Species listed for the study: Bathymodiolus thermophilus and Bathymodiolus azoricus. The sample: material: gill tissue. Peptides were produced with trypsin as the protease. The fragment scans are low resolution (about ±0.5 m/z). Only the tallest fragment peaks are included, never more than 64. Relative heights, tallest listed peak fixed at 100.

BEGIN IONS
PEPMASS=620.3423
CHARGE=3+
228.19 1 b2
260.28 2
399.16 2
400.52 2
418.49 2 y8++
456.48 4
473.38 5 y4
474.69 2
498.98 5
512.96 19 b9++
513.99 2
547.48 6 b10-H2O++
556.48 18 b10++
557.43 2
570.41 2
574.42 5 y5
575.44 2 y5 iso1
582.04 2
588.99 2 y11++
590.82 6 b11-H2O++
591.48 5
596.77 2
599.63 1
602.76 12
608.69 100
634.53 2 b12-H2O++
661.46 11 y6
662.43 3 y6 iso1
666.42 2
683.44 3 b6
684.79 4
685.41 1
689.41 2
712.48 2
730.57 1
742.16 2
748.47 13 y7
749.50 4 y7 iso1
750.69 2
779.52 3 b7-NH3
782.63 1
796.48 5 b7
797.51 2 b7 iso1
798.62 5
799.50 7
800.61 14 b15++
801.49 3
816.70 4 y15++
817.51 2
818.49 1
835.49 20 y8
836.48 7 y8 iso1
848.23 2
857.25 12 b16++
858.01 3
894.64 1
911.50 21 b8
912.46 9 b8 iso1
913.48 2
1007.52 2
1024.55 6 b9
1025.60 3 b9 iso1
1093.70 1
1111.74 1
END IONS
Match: LNLNDLLDISSSTNVLK
P(correct): 99%
PTMs: none
Molecular formula: C80H139N21O29
Calculated monoisotopic mass: 1858.0048 Da
Intensity explained: 52%
Backbone bonds with an ion: 11 of 16
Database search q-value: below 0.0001
Residues whose order the peaks leave open: L1-N2, L3-L6, N14-V15